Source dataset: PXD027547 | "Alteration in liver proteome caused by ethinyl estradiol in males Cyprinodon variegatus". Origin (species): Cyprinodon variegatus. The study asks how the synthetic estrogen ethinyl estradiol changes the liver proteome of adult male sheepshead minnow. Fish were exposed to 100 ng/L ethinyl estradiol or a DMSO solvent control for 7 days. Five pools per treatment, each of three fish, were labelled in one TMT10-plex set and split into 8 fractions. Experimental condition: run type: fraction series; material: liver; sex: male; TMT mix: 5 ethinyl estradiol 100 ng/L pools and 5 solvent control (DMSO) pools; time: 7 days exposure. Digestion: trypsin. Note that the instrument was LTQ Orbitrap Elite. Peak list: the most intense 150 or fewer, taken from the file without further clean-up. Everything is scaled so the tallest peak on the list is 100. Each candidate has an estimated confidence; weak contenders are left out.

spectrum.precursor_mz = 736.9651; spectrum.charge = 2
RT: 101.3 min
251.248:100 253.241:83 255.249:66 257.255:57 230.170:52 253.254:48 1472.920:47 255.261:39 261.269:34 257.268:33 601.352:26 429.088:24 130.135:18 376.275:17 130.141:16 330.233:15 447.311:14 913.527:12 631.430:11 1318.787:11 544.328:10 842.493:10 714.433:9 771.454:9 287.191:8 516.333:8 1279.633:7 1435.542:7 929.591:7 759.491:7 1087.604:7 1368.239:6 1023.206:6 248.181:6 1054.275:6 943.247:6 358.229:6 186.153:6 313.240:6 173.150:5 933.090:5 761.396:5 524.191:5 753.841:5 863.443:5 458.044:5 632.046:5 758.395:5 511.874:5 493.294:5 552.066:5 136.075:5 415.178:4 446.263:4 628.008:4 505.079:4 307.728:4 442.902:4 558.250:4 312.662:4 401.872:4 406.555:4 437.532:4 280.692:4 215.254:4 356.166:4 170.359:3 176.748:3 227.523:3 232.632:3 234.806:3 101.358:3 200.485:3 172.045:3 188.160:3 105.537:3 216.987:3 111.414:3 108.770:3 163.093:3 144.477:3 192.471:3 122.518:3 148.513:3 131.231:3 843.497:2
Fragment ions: 130.135 tag reporter, 130.141 tag reporter, 230.170 tag ion, 287.191 b1+, 330.233 a2+, 358.229 b2+, 376.275 y1+, 447.311 y2+, 516.333 a4+, 544.328 b4+, 601.352 b5+, 631.430 y4+, 714.433 b6+, 759.491 y6+, 771.454 b7+, 842.493 b8+, 843.497 b8+ isotope, 913.527 b9+, 929.591 y8+, 1472.920 p+
Top hit: (tmt)-GASVGIGAAIAK(tmt)
How sure: 99%
Other candidates: none close
Calculated monoisotopic mass: 1471.9128 Da
Error: +1.9 ppm
Cleavages seen: 10 of 11
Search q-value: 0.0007
Observed mass: 1471.916 Da
Specificity: one end was not made by the enzyme
Order not shown by the fragments: S3-V4